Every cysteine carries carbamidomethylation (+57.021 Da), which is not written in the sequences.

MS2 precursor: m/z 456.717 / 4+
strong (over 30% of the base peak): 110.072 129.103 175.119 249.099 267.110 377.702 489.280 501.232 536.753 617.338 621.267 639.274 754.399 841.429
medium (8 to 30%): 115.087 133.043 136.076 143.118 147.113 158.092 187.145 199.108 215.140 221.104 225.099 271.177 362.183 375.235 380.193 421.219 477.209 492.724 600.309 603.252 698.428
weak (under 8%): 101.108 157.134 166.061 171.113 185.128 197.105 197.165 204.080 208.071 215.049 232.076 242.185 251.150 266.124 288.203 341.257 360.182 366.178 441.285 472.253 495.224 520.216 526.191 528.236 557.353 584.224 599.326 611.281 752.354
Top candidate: EHLDSGLACSHQNSLR
Assignment confidence: 99%
Molecular formula: C73H118N26O27S; Matched intensity: 79%; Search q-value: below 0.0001; From protein: Ferrochelatase (NCU08291, Q7SA94); Location: 381-396
Annotated peaks: [(175.119, "y1"), (288.203, "y2"), (375.235, "y3"), (489.280, "y4"), (617.338, "y5"), (754.399, "y6"), (377.702, "y6++"), (841.429, "y7"), (421.219, "y7++"), (501.232, "y8++"), (536.753, "y9++"), (267.110, "b2"), (380.193, "b3"), (495.224, "b4"), (639.274, "b6"), (752.354, "b7"), (158.092, "y1-NH3"), (271.177, "y2-NH3"), (472.253, "y4-NH3"), (599.326, "y5-H2O"), (600.309, "y5-NH3"), (492.724, "y8-NH3++"), (528.236, "y9-NH3++"), (249.099, "b2-H2O"), (362.183, "b3-H2O"), (477.209, "b4-H2O"), (621.267, "b6-H2O"), (611.281, "a6"), (143.118, "GL-CO internal"), (157.134, "LA-CO internal"), (171.113, "GL internal"), (185.128, "LA internal"), (197.105, "SH-CO internal"), (204.080, "AC-CO internal"), (225.099, "SH internal"), (232.076, "AC internal"), (251.150, "HL internal"), (266.124, "HQ internal"), (366.178, "HLD internal"), (110.072, "imm(H)"), (133.043, "imm(C(cam))")]

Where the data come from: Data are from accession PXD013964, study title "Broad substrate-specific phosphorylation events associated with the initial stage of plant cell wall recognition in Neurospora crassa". Biological source: Neurospora crassa. Sample details: strain: FGSC 2489; genotype: wild type; medium: Vogel's salts, pre-grown on 2% sucrose; treatment: cellobiose; dose: 0.5%; time: 2 minute. Digestion protease: trypsin. Instrument for these spectra: Q Exactive.